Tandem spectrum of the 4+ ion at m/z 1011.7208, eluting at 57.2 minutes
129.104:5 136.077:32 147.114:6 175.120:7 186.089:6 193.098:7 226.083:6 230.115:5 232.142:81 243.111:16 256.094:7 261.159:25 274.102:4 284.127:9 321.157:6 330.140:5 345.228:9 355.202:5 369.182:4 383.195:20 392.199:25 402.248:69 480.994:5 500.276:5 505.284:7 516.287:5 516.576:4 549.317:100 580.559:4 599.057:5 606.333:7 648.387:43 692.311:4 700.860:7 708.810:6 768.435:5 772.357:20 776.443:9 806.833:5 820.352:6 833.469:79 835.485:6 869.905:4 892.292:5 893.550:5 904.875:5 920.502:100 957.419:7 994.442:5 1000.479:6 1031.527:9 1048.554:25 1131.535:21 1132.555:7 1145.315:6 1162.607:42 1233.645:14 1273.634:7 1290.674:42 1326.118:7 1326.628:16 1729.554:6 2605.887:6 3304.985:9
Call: IYDTKLGTDKC(cam)DNSSM(ox)SLQMGYTQGANQSGQVFGLGR
Probability: 0.50
Other candidates: IYDTKLGTDKC(cam)DNSSMSLQM(ox)GYTQGANQSGQVFGLGR (prob. 0.40)
Ions assigned (best match): 136.077 is Y immonium, 175.120 is y1, 186.089 is int(QG), 230.115 is int(TQ), 232.142 is y2, 243.111 is int(NQ), 330.140 is int(NQS), 345.228 is y3, 402.248 is y4, 549.317 is y5, 648.387 is y6, 700.860 is y14-H2O^2+, 776.443 is y7, 833.469 is y8, 920.502 is y9, 1031.527 is y10-NH3, 1048.554 is y10, 1162.607 is y11, 1233.645 is y12, 1273.634 is y13-NH3, 1290.674 is y13

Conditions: Sample: Homo sapiens. Precursor fragmentation: HCD.